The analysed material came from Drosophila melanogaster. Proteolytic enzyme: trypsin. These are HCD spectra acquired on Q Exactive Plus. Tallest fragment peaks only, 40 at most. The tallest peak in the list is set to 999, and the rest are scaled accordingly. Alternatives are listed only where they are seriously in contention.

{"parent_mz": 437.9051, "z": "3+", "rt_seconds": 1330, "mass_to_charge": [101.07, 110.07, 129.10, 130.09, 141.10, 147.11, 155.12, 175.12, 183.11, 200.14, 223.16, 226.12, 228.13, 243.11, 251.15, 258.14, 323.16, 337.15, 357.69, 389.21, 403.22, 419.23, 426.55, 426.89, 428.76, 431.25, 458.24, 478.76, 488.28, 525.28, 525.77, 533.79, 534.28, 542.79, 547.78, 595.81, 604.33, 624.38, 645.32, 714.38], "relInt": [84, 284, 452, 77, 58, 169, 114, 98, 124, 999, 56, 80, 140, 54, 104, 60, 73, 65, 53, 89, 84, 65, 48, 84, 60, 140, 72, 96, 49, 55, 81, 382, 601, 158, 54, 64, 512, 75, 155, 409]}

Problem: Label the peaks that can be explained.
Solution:
y1	147.11
y3	389.21
y4	488.28
y6	714.38
y6²⁺	357.69
y8²⁺	478.76
y9²⁺	542.79
b2	228.13
y1-H2O	129.10
y1-NH3	130.09
y2-NH3	258.14
y9-H2O²⁺	533.79
y9-NH3²⁺	534.28
a2	200.14
internal QN	243.11
imm. Q	101.07

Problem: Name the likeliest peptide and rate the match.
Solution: NIQNKPEVNQK
Assignment confidence: confident